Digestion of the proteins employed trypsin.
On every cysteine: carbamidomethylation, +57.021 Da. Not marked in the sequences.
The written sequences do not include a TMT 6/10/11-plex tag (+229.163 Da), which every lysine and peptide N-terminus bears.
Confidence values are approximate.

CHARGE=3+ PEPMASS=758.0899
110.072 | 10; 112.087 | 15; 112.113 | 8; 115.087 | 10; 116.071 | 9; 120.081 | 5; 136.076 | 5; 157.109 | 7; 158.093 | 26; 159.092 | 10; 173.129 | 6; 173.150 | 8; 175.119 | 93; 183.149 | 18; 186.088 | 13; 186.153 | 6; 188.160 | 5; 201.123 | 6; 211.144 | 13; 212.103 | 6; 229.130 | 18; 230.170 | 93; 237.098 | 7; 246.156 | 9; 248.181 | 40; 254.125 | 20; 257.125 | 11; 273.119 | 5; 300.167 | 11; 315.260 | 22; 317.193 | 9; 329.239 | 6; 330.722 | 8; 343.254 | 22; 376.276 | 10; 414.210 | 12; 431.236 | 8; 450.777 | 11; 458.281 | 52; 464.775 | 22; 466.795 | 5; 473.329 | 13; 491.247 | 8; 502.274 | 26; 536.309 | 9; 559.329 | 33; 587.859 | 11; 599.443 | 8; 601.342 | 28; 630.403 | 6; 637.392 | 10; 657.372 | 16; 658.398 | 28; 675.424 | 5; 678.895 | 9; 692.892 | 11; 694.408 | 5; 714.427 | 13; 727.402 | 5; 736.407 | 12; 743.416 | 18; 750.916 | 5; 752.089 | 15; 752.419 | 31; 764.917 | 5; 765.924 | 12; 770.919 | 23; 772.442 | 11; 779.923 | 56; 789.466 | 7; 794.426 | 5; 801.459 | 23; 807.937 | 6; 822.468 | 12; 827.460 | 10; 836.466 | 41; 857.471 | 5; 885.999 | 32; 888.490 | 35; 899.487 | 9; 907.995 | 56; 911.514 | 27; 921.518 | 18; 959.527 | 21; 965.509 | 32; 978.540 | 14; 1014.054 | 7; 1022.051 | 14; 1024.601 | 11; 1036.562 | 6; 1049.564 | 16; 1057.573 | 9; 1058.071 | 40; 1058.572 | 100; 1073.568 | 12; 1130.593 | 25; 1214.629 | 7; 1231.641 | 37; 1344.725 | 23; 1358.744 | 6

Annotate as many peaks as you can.
175.12 y1+ +R | 246.16 y2+ +A | 317.19 y3+ +A | 431.24 y4+ +N | 502.27 y5+ +A | 601.34 y6+ +V | 714.43 y7+ +I | 801.46 y8+ +S | 888.49 y9+ +S | 959.53 y10+ +A | 1073.57 y11+ +N | 1130.59 y12+ +G | 1231.64 y13+ +T | 1344.73 y14+ +I | 750.92 y15++ +R | 807.94 y16++ +N | 857.47 y17++ +V | 908.00 y18++ +T | 965.51 y19++ +D | 343.25 b1+ +I | 458.28 b2+ +D | 559.33 b3+ +T | 658.40 b4+ +V | 772.44 b5+ +N | 464.78 b6++ +R | 657.37 b10++ | 692.89 b11++ +A | 736.41 b12++ +S | 779.92 b13++ +S | 836.47 b14++ +I | 886.00 b15++ +V | 921.52 b16++ +A | 978.54 b17++ +N | 1014.05 b18++ +A | 157.11 y1-H2O+ | 158.09 y1-NH3+ | 229.13 y2-NH3+ | 300.17 y3-NH3+ | 414.21 y4-NH3+ | 899.49 y18-NH3++ | 911.51 b6-NH3+ | 1024.60 b7-NH3+ | 727.40 b12-H2O++ | 770.92 b13-H2O++ | 827.46 b14-H2O++ | 315.26 a1+ | 630.40 a4+ | 752.09 precursor-H2O+++ | 752.42 precursor-NH3+++ | 173.13 int TV-CO | 186.09 int NA | 201.12 int TV | 257.13 int ANA | 273.12 int TGN | 112.09 imm R-NH3 | 230.17 tag ion

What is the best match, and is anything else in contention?
IDTVNRITGNASSIVANAAR
Confidence in the match: 0.99
Other candidates: none

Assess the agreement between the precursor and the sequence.
That is an error of -0.8 ppm, since the calculated m/z is 758.0905.